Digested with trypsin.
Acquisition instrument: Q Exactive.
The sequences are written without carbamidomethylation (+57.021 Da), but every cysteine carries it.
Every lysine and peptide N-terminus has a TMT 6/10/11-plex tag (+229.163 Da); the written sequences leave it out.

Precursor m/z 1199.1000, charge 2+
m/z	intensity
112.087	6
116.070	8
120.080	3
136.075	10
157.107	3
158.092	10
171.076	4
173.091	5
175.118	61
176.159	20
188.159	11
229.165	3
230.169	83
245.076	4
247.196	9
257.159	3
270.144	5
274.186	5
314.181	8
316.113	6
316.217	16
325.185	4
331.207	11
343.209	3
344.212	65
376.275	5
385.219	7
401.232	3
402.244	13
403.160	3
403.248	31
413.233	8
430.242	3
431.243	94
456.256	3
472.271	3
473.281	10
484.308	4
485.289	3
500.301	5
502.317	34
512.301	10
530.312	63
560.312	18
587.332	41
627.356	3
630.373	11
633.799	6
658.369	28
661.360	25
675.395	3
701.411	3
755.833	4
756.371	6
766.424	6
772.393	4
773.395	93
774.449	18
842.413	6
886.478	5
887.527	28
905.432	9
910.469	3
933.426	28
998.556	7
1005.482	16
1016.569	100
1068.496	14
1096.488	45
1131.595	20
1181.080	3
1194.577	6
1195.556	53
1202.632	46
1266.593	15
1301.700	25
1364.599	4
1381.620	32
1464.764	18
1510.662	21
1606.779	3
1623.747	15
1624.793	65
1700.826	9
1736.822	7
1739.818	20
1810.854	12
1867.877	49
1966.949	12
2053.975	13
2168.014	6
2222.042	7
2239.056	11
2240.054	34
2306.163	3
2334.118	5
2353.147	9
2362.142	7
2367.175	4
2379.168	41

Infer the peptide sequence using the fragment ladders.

Precursor m/z 1199.1000 at 2+ works out to 2396.185 Da neutral mass.

y ladder (C-terminus first), start = water + proton (19.018):
y1 175.118: +156.100 = R
y2 274.186: +99.068 = V
y3 331.207: +57.021 = G
y4 402.244: +71.037 = A
y5 473.281: +71.037 = A
y6 560.312: +87.031 = S
y7 661.360: +101.048 = T
y8 774.449: +113.089 = L/I
y9 887.527: +113.078 = L/I
y10 1016.569: +129.042 = E
y11 1131.595: +115.026 = D
y12 1202.632: +71.037 = A
y13 1301.700: +99.068 = V
y14 1464.764: +163.064 = Y
y15 1624.793: +160.029 = C(+57.02)
y16 1739.818: +115.025 = D
y17 1810.854: +71.036 = A
y18 1867.877: +57.023 = G
y19 1966.949: +99.072 = V
y20 2053.975: +87.026 = S
MH+ minus the last y ion: 343.22 = N with the terminal +229.16

For the b series, read from the N-terminus and start from a proton (1.007):
b1 344.212: +343.205 = N with the terminal +229.16
b2 431.243: +87.031 = S
b3 530.312: +99.069 = V
b4 587.332: +57.020 = G
b5 658.369: +71.037 = A
b6 773.395: +115.026 = D
b7 933.426: +160.031 = C(+57.02)
b8 1096.488: +163.062 = Y
b9 1195.556: +99.068 = V
b10 1266.593: +71.037 = A
b11 1381.620: +115.027 = D
b12 1510.662: +129.042 = E
b13 1623.747: +113.085 = L/I
b14 1736.822: +113.075 = L/I

Matched to NSVGADCYVADEIITSAAGVR, 2396.184 Da calc. The mass differences alone cannot distinguish L from I.

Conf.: 99%
Ions assigned: 175.118 = y1 | 274.186 = y2 | 331.207 = y3 | 402.244 = y4 | 473.281 = y5 | 560.312 = y6 | 661.360 = y7 | 774.449 = y8 | 887.527 = y9 | 1016.569 = y10 | 1131.595 = y11 | 1202.632 = y12 | 1301.700 = y13 | 1464.764 = y14 | 1624.793 = y15 | 1739.818 = y16 | 1810.854 = y17 | 1867.877 = y18 | 1966.949 = y19 | 2053.975 = y20 | 344.212 = b1 | 431.243 = b2 | 530.312 = b3 | 587.332 = b4 | 658.369 = b5 | 773.395 = b6 | 933.426 = b7 | 1096.488 = b8 | 1195.556 = b9 | 1266.593 = b10 | 1381.620 = b11 | 1510.662 = b12 | 1623.747 = b13 | 1736.822 = b14 | 157.107 = y1-H2O | 158.092 = y1-NH3 | 257.159 = y2-NH3 | 314.181 = y3-NH3 | 385.219 = y4-NH3 | 456.256 = y5-NH3 | 998.556 = y10-H2O | 1606.779 = y15-H2O | 413.233 = b2-H2O | 512.301 = b3-H2O | 756.371 = b6-NH3 | 1364.599 = b11-NH3 | 316.217 = a1 | 403.248 = a2 | 502.317 = a3 | 630.373 = a5 | 905.432 = a7 | 1068.496 = a8 | 245.076 = int DE | 316.113 = int ADE | 112.087 = imm. R-NH3 | 136.075 = imm. Y | 230.169 = cleaved tag